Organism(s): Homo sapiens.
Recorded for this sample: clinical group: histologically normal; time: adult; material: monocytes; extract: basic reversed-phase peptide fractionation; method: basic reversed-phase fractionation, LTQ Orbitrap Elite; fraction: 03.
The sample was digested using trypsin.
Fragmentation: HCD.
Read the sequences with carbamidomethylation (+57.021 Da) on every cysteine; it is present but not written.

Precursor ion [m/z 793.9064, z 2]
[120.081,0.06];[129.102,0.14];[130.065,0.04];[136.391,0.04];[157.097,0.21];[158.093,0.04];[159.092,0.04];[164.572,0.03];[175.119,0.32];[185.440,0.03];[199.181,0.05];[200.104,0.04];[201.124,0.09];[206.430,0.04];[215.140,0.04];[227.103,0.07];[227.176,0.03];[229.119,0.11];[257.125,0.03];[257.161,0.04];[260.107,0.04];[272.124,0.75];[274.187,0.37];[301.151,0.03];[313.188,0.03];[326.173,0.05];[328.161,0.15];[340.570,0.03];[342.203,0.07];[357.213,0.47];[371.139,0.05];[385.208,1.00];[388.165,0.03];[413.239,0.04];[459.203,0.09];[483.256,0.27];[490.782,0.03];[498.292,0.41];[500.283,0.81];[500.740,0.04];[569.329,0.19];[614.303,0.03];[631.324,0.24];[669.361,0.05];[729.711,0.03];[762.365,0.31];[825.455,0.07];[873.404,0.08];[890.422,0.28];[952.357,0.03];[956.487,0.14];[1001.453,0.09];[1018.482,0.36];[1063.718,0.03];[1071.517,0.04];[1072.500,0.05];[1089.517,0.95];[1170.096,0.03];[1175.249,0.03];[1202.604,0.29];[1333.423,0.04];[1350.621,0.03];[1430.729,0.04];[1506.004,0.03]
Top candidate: [Carbamyl]-LDLIAQQMMPEVR
Confidence: very strong
PTMs: carbamylation on the N-terminus; Elemental formula: C67H115N19O21S2; Monoisotopic mass: 1585.7956 Da; Error: +1.6 ppm; Backbone bonds with an ion: 11 of 12
Peak annotations: 129.10 a1 | 157.10 b1 | 158.09 y1-NH3 | 175.12 y1 | 199.18 int LI-CO | 200.10 int AQ | 201.12 int DL-CO | 227.10 int PE | 227.18 int LI | 229.12 int DL | 257.13 int QQ | 257.16 y2-NH3 | 260.11 int QM | 272.12 b2 | 274.19 y2 | 313.19 int IAQ | 326.17 int PEV | 328.16 int AQQ | 342.20 int DLI | 357.21 a3 | 385.21 b3 | 388.17 int QQM | 413.24 int DLIA | 459.20 int AQQM | 483.26 y4-NH3 | 498.29 b4 | 500.28 y4 | 500.74 y8-H2O²⁺ | 569.33 b5 | 614.30 y5-NH3 | 631.32 y5 | 762.37 y6 | 825.46 b7 | 873.40 y7-NH3 | 890.42 y7 | 956.49 b8 | 1001.45 y8-NH3 | 1018.48 y8 | 1071.52 y9-H2O | 1072.50 y9-NH3 | 1089.52 y9 | 1202.60 y10